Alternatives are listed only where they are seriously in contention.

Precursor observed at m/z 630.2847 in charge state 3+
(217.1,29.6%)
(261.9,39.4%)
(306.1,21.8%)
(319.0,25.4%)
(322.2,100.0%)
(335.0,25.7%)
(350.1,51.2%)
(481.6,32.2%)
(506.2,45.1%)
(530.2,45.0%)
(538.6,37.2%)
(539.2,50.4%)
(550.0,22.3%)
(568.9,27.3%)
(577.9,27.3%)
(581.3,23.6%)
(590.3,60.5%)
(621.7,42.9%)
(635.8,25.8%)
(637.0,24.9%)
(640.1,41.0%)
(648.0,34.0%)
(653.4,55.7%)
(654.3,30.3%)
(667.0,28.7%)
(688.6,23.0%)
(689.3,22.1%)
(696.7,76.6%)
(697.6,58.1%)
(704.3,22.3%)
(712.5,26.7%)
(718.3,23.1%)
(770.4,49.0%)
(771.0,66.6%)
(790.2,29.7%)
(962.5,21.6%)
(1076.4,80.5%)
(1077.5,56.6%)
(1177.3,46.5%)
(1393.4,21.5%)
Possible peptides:
* YWFNTTNGN[Deamidated]HFSMIR, probability 55%
* YWFNTTN[Deamidated]GNHFSMIR, probability 40%
The fragments leave the site open.
Precursor neutral mass: 1887.832 Da
Identified fragments, taking the likeliest candidate:
a2: 322.2
y9: 1076.4
y12^2: 696.7
y9 13C: 1077.5
y5: 653.4
b2: 350.1
y9^2: 539.2
y13^2: 770.4
y10: 1177.3
y4: 506.2
y11^2: 640.1
y8^2: 481.6
y5 13C: 654.3
y6: 790.2
b5: 712.5
b9^2: 550.0
b4^2: 306.1
y8: 962.5

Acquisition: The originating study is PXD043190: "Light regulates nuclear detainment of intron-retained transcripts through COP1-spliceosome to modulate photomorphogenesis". Material from Arabidopsis thaliana was analysed. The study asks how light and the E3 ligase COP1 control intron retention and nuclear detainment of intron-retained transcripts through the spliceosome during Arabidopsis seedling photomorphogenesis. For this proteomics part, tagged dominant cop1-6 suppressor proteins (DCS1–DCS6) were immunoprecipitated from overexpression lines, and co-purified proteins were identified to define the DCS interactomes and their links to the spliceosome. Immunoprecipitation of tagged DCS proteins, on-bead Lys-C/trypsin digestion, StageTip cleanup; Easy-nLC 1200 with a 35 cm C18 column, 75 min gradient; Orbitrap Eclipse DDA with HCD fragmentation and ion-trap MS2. The digestion used trypsin. The technique used to fragment the peptides was HCD. Fragment m/z values are accurate only to about 0.5.